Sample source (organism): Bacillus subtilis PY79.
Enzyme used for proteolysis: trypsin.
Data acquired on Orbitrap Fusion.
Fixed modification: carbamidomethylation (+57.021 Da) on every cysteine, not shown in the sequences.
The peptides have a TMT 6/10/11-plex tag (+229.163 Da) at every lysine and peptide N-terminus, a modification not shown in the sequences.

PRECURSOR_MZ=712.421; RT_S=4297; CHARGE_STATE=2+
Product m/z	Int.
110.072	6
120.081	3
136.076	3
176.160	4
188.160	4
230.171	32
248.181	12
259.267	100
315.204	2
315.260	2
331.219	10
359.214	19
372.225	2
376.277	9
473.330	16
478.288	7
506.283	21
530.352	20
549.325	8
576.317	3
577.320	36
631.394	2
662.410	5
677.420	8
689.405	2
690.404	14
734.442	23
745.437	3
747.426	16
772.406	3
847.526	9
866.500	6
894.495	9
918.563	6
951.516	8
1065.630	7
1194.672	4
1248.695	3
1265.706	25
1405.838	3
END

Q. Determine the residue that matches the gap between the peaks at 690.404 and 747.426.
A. For a gap of 57.022, the match is glycine (G), with residue mass 57.021.

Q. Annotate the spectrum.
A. 120.081 (imm F); 230.171 (whole tag); 331.219 (a1); 359.214 (b1); 376.277 (y1); 473.330 (y2); 478.288 (a2); 506.283 (b2); 530.352 (y3); 549.325 (a3); 577.320 (b3); 662.410 (a4); 677.420 (y4); 690.404 (b4); 734.442 (y5); 747.426 (b5); 847.526 (y6); 866.500 (a6); 894.495 (b6); 918.563 (y7); 951.516 (b7); 1065.630 (y8)

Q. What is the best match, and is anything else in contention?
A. EFAIGFGPK 99%

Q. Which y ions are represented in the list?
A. y1, y2, y3, y4, y5, y6, y7 and y8.

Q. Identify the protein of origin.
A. Regulator of sigma-W protease RasP (rasP, O31754), residues 37 to 45.

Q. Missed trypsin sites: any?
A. Count: 0.

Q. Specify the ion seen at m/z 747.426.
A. At m/z 747.426 the ion is b5, which denotes the first 5 residues (EFAIG), charge 1+.